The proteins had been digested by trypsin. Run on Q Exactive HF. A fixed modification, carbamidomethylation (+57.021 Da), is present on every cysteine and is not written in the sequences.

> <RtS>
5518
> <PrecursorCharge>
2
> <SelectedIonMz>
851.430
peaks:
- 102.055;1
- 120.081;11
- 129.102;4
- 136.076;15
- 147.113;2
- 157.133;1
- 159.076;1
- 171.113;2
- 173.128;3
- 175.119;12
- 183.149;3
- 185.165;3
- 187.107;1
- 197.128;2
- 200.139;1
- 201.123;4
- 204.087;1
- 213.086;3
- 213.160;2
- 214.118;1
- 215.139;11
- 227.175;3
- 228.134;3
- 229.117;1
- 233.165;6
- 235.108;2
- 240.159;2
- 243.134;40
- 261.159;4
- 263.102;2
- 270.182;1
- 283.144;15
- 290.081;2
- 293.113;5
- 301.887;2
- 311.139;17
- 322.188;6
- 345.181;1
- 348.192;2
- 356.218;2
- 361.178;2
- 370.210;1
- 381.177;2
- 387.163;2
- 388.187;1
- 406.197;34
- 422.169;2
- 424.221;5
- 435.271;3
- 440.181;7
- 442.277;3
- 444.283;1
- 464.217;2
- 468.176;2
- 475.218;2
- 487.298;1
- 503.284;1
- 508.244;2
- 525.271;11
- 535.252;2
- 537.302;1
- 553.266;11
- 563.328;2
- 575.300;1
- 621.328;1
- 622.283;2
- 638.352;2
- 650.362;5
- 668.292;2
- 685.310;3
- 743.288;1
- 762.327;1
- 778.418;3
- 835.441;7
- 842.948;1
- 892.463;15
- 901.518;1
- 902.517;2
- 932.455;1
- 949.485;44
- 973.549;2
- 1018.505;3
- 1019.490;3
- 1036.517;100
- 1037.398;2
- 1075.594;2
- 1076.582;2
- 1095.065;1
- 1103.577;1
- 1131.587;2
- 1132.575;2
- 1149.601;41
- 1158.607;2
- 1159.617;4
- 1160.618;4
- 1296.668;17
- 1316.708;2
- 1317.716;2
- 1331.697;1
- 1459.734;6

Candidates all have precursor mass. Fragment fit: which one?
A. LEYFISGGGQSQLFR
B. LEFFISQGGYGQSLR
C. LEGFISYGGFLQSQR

Answer: A

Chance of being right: 0.99
Labelled peaks:
- y10, 1036.517
- y9, 949.485
- y11, 1149.601
- b2, 243.134
- b3, 406.197
- y12, 1296.668
- internal YF, 311.139
- internal YF-CO, 283.144
- y8, 892.463
- immonium Y, 136.076
- y1, 175.119
- immonium F, 120.081
- a4, 525.271
- b4, 553.266
- a2, 215.139
- internal EYF, 440.181
- y7, 835.441
- y2, 322.188
- y13, 1459.734
- internal FI-CO, 233.165
- internal EY, 293.113
- internal YFI, 424.221
- y5, 650.362
- internal IS, 201.123
- internal FI, 261.159
- y10-NH3, 1019.490
- internal IS-CO, 173.128
- y10-H2O, 1018.505
- y3, 435.271
- y6, 778.418
- internal EYF-H2O, 422.169
- y4, 563.328
- y11-H2O, 1131.587
- b4-H2O, 535.252
- y11-NH3, 1132.575
- internal FIS, 348.192
- y11^2+, 575.300
- y9-NH3, 932.455
- b3-H2O, 388.187
- immonium E, 102.055